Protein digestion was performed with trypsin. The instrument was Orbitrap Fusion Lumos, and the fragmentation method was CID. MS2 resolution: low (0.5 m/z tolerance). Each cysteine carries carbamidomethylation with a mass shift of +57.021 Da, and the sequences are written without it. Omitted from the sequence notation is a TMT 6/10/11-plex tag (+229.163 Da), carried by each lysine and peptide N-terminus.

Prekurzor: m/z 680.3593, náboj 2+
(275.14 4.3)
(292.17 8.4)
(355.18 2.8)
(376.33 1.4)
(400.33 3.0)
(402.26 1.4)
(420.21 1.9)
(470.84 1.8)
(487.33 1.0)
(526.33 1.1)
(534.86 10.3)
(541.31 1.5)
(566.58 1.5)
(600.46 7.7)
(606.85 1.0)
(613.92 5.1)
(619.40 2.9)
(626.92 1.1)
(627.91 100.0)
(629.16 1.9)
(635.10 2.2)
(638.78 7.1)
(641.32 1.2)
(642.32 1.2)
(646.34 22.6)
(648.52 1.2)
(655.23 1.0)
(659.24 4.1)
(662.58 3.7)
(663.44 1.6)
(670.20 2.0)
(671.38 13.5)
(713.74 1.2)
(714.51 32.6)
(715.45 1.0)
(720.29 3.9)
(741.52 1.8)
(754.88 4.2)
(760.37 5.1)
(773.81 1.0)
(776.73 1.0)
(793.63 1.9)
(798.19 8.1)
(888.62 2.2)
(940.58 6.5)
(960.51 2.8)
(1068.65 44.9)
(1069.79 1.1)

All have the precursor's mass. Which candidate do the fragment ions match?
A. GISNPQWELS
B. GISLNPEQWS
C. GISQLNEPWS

Candidate B.

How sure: confident
Marked peaks:
y2-NH3	275.14
y2	292.17
b2	400.33
b4	600.46
y5	646.34
parent-H2O^2+	671.38
b5	714.51
b5 isotope	715.45
y6	760.37
b7	940.58
y8	960.51
b8	1068.65
b8 isotope	1069.79